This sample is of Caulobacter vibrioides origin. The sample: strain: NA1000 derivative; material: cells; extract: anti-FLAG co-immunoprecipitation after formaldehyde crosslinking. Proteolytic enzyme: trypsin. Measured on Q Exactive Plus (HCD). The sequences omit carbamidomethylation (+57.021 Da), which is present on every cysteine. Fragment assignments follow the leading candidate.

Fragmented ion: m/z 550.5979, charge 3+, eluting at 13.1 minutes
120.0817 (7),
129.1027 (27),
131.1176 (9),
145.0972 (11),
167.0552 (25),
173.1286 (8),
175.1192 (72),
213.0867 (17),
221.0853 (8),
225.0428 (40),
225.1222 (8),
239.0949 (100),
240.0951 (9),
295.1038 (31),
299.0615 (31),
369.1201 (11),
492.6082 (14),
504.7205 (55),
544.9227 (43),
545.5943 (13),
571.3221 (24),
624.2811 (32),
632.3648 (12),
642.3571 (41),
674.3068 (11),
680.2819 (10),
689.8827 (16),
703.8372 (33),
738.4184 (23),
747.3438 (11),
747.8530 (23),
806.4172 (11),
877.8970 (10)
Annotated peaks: 175.1192: y1 | 571.3221: y5 | 642.3571: y6 | 747.3438: y14²⁺ | 680.2819: b6 | 504.7205: b9²⁺ | 624.2811: b12²⁺ | 544.9227: precursor-NH3³⁺
Assignment: RMGYGDRGDAPAVER
Confidence: 90%
Calculated monoisotopic mass: 1648.7740 Da
Matched intensity: 36%
Backbone bonds with an ion: 6 of 14
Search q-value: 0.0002
From protein: Bifunctional uridylyltransferase/uridylyl-removing enzyme (glnD, B8GWX0)
Precursor neutral mass: 1648.772 Da